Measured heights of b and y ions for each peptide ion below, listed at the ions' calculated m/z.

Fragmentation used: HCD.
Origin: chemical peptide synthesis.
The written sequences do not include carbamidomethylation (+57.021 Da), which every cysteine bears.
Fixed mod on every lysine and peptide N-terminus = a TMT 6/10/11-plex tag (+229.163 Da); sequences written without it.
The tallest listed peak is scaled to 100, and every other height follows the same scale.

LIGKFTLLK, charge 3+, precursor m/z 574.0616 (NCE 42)
<peaks>
343.254, 100 = b1;
376.276, 88 = y1;
435.812, 20 = b4²⁺;
456.338, 40 = b2;
489.360, 54 = y2;
509.347, 15 = b5²⁺;
513.360, 15 = b3;
559.871, 40 = b6²⁺;
602.444, 40 = y3;
604.413, 6 = y6²⁺;
616.413, 29 = b7²⁺;
632.923, 49 = y7²⁺;
672.955, 18 = b8²⁺;
689.465, 44 = y8²⁺;
703.492, 34 = y4;
850.560, 27 = y5;
1264.839, 4 = y7
</peaks>

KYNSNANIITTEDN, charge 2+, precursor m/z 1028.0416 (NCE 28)
<peaks>
133.061, 2 = y1;
248.088, 6 = y2;
377.130, 6 = y3;
478.178, 9 = y4;
579.226, 17 = y5;
587.428, 6 = b1;
625.848, 39 = b7²⁺;
682.390, 95 = b8²⁺;
692.310, 11 = y6;
738.932, 100 = b9²⁺;
750.491, 3 = b2;
789.456, 58 = b10²⁺;
805.394, 1 = y7;
839.980, 14 = b11²⁺;
864.534, 3 = b3;
904.501, 28 = b12²⁺;
951.566, 2 = b4;
962.015, 68 = b13²⁺;
1065.609, 4 = b5;
1136.646, 6 = b6;
1250.689, 8 = b7;
1363.773, 17 = b8;
1476.858, 17 = b9;
1577.905, 4 = b10
</peaks>

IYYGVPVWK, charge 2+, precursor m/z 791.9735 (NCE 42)
<peaks>
343.254, 100 = b1;
376.276, 63 = y1;
506.318, 60 = b2;
562.355, 67 = y2;
661.423, 9 = y3;
669.381, 32 = b3;
726.402, 82 = b4;
758.476, 76 = y4;
825.471, 28 = b5;
857.545, 3 = y5;
914.566, 5 = y6;
922.524, 2 = b6;
1021.592, 2 = b7;
1077.629, 3 = y7;
1240.693, 3 = y8
</peaks>

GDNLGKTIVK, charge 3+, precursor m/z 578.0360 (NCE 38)
<peaks>
287.192, 11 = b1;
376.276, 100 = y1;
402.219, 95 = b2;
475.344, 67 = y2;
516.262, 30 = b3;
522.316, 51 = b6²⁺;
523.871, 16 = y5²⁺;
552.381, 48 = y6²⁺;
572.840, 60 = b7²⁺;
588.428, 33 = y3;
608.923, 25 = y7²⁺;
629.382, 62 = b8²⁺;
665.945, 79 = y8²⁺;
678.916, 44 = b9²⁺;
686.367, 12 = b5;
689.476, 43 = y4;
723.458, 10 = y9²⁺
</peaks>

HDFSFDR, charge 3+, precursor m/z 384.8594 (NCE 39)
<peaks>
175.119, 100 = y1;
184.118, 88 = b1²⁺;
241.632, 34 = b2²⁺;
290.146, 25 = y2;
315.166, 2 = b3²⁺;
367.229, 92 = b1;
437.214, 29 = y3;
482.256, 85 = b2;
524.246, 48 = y4;
629.324, 2 = b3;
671.315, 6 = y5;
716.357, 1 = b4;
786.342, 2 = y6
</peaks>

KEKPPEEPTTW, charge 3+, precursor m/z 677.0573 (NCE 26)
<peaks>
205.097, 21 = y1;
294.218, 2 = b1²⁺;
306.145, 30 = y2;
358.739, 3 = b2²⁺;
504.245, 14 = y4;
537.368, 34 = b3²⁺;
585.894, 2 = b4²⁺;
633.288, 2 = y5;
698.942, 26 = b6²⁺;
716.471, 2 = b2;
763.463, 100 = b7²⁺;
811.990, 5 = b8²⁺;
862.513, 77 = b9²⁺;
913.037, 53 = b10²⁺;
956.436, 14 = y8;
1073.729, 3 = b3;
1313.694, 2 = y9
</peaks>

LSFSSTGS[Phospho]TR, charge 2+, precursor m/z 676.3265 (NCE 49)
<peaks>
175.119, 100 = y1;
276.167, 39 = y2;
343.254, 71 = b1;
430.286, 84 = b2;
577.355, 32 = b3;
664.387, 23 = b4;
751.419, 6 = b5
</peaks>

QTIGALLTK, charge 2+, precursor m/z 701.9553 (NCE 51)
<peaks>
358.229, 100 = b1;
376.276, 28 = y1;
459.276, 59 = b2;
477.323, 22 = y2;
572.361, 17 = b3;
590.407, 10 = y3;
629.382, 53 = b4;
700.419, 29 = b5;
703.492, 3 = y4;
774.529, 1 = y5;
813.503, 5 = b6;
831.550, 3 = y6
</peaks>